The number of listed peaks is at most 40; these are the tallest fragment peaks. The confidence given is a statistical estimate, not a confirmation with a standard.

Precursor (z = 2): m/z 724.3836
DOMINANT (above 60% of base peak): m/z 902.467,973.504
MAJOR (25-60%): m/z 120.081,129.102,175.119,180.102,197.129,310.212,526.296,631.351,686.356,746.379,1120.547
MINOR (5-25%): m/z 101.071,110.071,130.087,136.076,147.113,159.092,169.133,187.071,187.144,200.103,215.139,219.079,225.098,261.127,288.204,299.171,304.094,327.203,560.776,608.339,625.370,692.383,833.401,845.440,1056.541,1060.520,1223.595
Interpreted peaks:
y1 +R 175.119
y2 +L 288.204
y5 +QSQ 631.351
y6 +D 746.379
y7 +V 845.440
y8 +G 902.467
y9 +A 973.504
y10 +M(ox) 1120.547
y10++ 560.776
b2 +LT 215.139
y10-CH4SO 1056.541
b2-H2O 197.129
b3-H2O 310.212
a2 187.144
prec-CH4SO++ 692.383
internal M(ox)A 219.079
internal LM(ox) 261.127
imm Q 101.071
Best hit: LTLM(ox)AGVDQSQLR
Confidence: 99%
Elemental formula: C60H106N18O21S
Monoisotopic mass: 1446.7501 Da
Bond coverage: 9 of 12
Measured neutral mass: 1446.753 Da
Order not fixed by the main ion series: L1-T2, Q9-Q11

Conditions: The sample material stems from Maribacter sp. MAR_2009_72. Sample conditions: strain: MAR_2009_72 (DSM 29384); material: cells; medium: HaHa_100V with 0.3 g/L casamino acids; treatment: galactose; dose: 2 g/L; time: harvest at OD600 0.25. Digestion was done with trypsin. Precursors were fragmented using HCD; instrument: Q Exactive HF.